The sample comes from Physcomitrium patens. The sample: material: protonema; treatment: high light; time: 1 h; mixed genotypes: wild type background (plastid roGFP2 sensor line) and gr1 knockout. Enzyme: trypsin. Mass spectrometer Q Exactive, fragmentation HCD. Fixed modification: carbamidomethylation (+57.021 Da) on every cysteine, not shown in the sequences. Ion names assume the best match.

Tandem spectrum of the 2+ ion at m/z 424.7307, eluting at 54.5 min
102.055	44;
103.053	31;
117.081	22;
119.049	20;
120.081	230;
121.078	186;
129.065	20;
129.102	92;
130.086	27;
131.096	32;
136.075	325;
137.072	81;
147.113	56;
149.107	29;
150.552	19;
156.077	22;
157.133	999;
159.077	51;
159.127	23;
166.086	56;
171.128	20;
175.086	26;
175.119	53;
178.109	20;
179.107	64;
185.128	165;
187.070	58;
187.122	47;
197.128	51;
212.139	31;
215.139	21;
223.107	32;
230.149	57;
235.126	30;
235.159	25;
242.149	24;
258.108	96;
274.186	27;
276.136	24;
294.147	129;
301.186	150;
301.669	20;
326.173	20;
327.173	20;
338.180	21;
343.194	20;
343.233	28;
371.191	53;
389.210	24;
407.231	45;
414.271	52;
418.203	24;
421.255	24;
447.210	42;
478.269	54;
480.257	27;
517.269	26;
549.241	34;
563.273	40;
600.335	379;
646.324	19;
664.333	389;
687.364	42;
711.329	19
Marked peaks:
147.113  y1
294.147  y2
407.231  y3
478.269  y4
664.333  y6
389.210  y7++
185.128  b2
242.149  b3
371.191  b4
129.102  y1-H2O
130.086  y1-NH3
230.149  y2-CH4SO
276.136  y2-H2O
343.233  y3-CH4SO
414.271  y4-CH4SO
600.335  y6-CH4SO
646.324  y6-H2O
157.133  a2
343.194  a4
159.077  internal-GE-CO
187.070  internal-GE
258.108  internal-GEA
102.055  imm(E)
Top candidate: AIGEALM(+15.99)K
Probability: 0.99
Modified residues: oxidation on M7
Chemical formula: C36H65N9O12S
Error: -0.6 ppm
Share of listed intensity explained: 58%
Cleavages seen: 7 of 7
Protein match: Serine hydroxymethyltransferase (LOC112292574, A9TQS1)
Location: 330-337
Protein's organism: Physcomitrium patens
Measured neutral mass: 847.447 Da
Order not shown by the fragments: none